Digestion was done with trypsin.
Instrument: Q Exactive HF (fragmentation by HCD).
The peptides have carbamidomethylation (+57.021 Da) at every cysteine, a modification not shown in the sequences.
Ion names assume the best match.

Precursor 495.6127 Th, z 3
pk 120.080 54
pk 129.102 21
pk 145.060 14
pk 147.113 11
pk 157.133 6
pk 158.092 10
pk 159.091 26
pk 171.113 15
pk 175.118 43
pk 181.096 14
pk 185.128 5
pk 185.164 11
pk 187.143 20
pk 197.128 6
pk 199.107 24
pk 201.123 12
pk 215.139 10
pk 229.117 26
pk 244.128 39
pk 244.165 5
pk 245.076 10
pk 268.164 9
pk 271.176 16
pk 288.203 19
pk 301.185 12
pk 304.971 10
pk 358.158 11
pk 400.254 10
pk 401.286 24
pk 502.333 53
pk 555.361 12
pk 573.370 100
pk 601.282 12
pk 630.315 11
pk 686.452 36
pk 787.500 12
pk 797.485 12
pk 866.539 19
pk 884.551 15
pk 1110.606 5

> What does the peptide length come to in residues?
Number of residues: 14.

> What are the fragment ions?
175.118 y1+ +R; 288.203 y2+ +L; 401.286 y3+ +I; 502.333 y4+ +T; 573.370 y5+ +A; 686.452 y6+ +I; 787.500 y7+ +T; 884.551 y8+ +P; 145.060 b2+ +SG; 244.128 b3+ +V; 601.282 b6+ +LDE; 158.092 y1-NH3+; 271.176 y2-NH3+; 555.361 y5-H2O+; 866.539 y8-H2O+; 1110.606 y10-H2O+; 157.133 int IA-CO; 171.113 int PT-CO; 181.096 int PT-H2O; 185.128 int IA; 187.143 int TI-CO; 197.128 int TI-H2O; 199.107 int PT; 201.123 int LD-CO; 215.139 int TI; 229.117 int LD; 245.076 int DE; 358.158 int LDE

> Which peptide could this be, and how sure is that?
SGVLDEPTIATILR
Confidence: 99%
Next best: nothing close